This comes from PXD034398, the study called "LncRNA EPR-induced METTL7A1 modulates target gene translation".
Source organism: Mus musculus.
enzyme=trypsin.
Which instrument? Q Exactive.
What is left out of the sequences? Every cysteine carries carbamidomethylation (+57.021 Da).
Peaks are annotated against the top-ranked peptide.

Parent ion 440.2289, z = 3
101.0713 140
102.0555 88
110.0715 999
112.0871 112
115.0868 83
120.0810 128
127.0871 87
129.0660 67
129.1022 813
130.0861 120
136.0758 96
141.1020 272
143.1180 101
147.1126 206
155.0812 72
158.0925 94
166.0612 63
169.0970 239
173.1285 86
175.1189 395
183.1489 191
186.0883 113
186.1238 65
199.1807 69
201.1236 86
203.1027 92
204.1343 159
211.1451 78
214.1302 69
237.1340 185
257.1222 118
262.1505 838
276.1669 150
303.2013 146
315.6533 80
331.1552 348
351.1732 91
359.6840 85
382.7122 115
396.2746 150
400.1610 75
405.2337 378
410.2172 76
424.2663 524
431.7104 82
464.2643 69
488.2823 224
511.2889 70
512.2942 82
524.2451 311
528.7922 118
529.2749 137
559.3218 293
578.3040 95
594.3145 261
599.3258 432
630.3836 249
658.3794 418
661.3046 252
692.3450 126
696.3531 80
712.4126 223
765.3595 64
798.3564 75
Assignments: {"175.12": "y1", "262.15": "y2", "524.25": "y4", "661.30": "y5", "331.16": "y5 2+", "798.36": "y6", "214.13": "b2", "424.27": "b4", "658.38": "b6", "529.27": "b9 2+", "158.09": "y1-NH3", "396.27": "a4", "630.38": "a6", "400.16": "internal-HFD", "110.07": "immonium H", "112.09": "immonium R-NH3", "120.08": "immonium F"}
ID: RGPLPHHFDSR
Reliability: 99%
Molecular formula: C58H87N21O15; Intensity explained: 42%; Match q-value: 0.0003; Protein: Crystallin beta-gamma domain containing 1 (Crybg1, A0A0G2JG52); Residues: 542-552; Observed mass: 1317.665 Da; Stretches of unproven order: R1-G2, P3-L4, F8-D9